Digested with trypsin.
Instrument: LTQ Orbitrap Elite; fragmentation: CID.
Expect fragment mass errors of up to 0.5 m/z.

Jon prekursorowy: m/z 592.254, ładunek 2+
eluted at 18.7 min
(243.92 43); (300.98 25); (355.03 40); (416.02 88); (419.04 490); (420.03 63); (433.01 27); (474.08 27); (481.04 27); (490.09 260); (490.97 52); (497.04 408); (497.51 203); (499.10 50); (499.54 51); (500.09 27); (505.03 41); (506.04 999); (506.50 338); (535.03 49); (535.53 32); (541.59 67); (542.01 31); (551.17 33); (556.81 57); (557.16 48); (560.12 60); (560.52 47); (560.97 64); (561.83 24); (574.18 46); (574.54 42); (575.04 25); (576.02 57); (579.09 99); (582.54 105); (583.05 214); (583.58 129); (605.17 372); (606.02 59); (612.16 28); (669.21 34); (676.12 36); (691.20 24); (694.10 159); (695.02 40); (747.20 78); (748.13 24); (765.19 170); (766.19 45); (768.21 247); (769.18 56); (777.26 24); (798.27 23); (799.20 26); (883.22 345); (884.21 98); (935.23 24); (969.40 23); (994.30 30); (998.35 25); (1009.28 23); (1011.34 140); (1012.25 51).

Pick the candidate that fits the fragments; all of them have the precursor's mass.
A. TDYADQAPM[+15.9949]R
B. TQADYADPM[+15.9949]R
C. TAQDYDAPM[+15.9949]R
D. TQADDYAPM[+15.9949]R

TAQDYDAPM[+15.9949]R, listed as C. Ion matches (b and y): 6 for A, 10 for B, 14 for C and 10 for D.

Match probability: 99%
Interpreted peaks:
300.98: b3
416.02: b4
419.04: y3
420.03: y3+i
490.09: y4
490.97: y4+i
497.04: y8-H2O^2
506.04: y8^2
541.59: y9^2
579.09: b5
583.05: prec-H2O^2
605.17: y5
606.02: y5+i
676.12: b6-H2O
694.10: b6
695.02: b6+i
747.20: b7-H2O
765.19: b7
766.19: b7+i
768.21: y6
769.18: y6+i
883.22: y7
884.21: y7+i
994.30: y8-NH3
1009.28: b9
1011.34: y8
1012.25: y8+i